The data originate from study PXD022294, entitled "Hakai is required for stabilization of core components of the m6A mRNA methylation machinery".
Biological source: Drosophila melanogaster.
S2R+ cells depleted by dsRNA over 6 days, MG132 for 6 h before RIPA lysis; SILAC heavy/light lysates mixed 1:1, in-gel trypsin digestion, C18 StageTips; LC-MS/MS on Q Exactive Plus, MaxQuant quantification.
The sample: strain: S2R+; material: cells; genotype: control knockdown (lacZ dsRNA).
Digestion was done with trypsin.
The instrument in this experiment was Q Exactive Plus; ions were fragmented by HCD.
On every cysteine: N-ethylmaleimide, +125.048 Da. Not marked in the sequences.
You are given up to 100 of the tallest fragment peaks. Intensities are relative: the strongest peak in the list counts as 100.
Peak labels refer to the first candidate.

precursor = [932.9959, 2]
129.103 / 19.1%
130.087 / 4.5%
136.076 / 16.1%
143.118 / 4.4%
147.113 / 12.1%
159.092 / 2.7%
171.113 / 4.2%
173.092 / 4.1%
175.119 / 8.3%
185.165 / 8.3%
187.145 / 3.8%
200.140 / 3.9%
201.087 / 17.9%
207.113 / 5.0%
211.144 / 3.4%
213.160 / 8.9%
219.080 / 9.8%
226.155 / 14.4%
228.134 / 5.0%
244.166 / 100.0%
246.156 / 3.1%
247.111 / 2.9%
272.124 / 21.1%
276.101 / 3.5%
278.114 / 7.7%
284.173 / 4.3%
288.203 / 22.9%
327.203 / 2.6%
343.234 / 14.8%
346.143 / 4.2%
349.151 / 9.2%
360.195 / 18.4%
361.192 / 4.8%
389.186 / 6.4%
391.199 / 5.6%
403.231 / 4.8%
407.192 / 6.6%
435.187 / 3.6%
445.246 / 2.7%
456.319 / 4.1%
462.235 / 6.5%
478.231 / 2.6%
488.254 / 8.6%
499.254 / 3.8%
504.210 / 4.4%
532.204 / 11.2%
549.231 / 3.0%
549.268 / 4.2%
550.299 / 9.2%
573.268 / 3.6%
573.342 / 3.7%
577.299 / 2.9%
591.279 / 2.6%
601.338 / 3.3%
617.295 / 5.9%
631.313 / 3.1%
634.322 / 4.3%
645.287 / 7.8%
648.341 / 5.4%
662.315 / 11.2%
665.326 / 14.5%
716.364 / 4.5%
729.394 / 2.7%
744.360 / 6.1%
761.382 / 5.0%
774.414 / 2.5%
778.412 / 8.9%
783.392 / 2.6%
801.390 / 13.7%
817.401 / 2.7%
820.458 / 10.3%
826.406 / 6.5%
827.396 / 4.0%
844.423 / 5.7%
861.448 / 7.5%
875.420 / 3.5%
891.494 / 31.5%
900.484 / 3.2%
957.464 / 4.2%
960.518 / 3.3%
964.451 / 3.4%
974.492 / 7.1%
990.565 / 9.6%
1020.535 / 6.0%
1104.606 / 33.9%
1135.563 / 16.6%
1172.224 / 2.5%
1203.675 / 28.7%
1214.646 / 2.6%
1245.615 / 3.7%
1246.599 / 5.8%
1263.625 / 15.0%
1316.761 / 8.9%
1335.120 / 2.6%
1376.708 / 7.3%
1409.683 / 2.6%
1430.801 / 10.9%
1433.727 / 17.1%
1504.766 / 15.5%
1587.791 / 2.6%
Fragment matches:
- 244.166: y2
- 1104.606: y10
- 891.494: y8
- 1203.675: y11
- 272.124: b3
- 129.103: y1-H2O
- 201.087: b2
- 136.076: immonium Y
- 343.234: y3
- 226.155: y2-H2O
- 147.113: y1
- 662.315: b6
- 532.204: b5-NH3
- 1430.801: y13
- 820.458: y7
- 990.565: y9
- 349.151: int. AYN
- 1316.761: y12
- 213.160: int. LV
- 185.165: int. LV-CO
- 645.287: b6-NH3
- 278.114: int. YN
- 974.492: b9
- 407.192: a4
- 462.235: int. AYNL
- 744.360: b7-NH3
- 1246.599: b12
- 391.199: int. YNL
- 228.134: int. NL
- 761.382: b7
- 130.087: y1-NH3
- 143.118: int. VA-CO
- 634.322: a6
- 957.464: b9-NH3
- 171.113: int. VA
- 456.319: y4
- 173.092: a2
- 200.140: int. NL-CO
- 435.187: b4
- 875.420: b8
- 549.231: b5
- 1409.683: b13
- 327.203: int. NLV
- 478.231: int. SNYL
Putative peptide: AEAYNLVNVASNYLVPK, probability 0.99
Modifications: none; Precursor error: +2.2 ppm; Matched intensity: 59%; Bonds covered: 14 of 16; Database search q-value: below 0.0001; Taxon: Drosophila melanogaster; Residues the ladder does not order: A1-E2, S11-N12